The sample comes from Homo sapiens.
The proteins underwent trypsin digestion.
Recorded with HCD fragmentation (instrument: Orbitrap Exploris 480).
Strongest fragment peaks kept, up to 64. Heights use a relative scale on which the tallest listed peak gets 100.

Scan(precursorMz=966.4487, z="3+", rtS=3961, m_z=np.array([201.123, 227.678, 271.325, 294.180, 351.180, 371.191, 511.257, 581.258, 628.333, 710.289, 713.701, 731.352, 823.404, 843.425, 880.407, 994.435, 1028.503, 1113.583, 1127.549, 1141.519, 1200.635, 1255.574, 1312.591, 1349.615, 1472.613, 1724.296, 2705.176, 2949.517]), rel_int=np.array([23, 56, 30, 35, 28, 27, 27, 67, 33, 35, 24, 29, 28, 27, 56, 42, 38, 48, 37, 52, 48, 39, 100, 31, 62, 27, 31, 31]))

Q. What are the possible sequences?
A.
1. VTLDQASQGQVQGLC[Carbamidomethyl]GNFNGLEGDDFK: 99%

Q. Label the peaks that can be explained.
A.
294.180 y2
581.258 y5
710.289 y6
880.407 y8
994.435 y9
1141.519 y10
1255.574 y11
1312.591 y12
1472.613 y13
201.123 b2
628.333 b6
843.425 b8
1028.503 b10

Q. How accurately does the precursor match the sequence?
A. The deviation from the calculated m/z of 966.4505 is -1.9 ppm.

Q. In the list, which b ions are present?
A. b2, b6, b8 and b10.

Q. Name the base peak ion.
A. The peak at m/z 1312.591 is assigned to y12, which represents the last 12 residues (GNFNGLEGDDFK), charge 1+.